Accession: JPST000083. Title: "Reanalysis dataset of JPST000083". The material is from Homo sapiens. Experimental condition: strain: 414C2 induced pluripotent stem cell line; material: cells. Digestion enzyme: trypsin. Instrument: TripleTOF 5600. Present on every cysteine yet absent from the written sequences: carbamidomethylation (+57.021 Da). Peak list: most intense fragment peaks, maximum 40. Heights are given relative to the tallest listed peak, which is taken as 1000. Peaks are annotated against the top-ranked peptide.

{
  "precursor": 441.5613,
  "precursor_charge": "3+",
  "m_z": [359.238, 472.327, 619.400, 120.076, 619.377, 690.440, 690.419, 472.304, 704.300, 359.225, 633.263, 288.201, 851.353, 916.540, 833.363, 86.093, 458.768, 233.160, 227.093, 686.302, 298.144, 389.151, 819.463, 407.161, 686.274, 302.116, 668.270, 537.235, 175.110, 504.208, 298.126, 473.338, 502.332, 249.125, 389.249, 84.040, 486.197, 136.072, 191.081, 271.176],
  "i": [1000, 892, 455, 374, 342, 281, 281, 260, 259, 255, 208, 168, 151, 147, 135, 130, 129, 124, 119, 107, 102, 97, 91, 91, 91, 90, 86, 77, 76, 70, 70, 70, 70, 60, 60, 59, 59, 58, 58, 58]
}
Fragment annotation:
y2 +LR 288.201
y3 +A 359.238
y4 +L 472.327
y5 +F 619.400
y6 +A 690.440
y7 +E 819.463
y8 +P 916.540
y8++ 458.768
b4 407.161
b5 +P 504.208
b6 +E 633.263
b7 +A 704.300
b8 +F 851.353
y2-NH3 271.176
b3-H2O 302.116
b4-H2O 389.151
b5-H2O 486.197
b7-H2O 686.274
b8-H2O 833.363
a2 191.081
Proposed sequence: MSTSPEAFLALR (99%)
Precursor error: -6.0 ppm | Bonds covered: 7 of 11 | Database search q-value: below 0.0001 | Residues the ladder does not order: M1-S4, L11-R12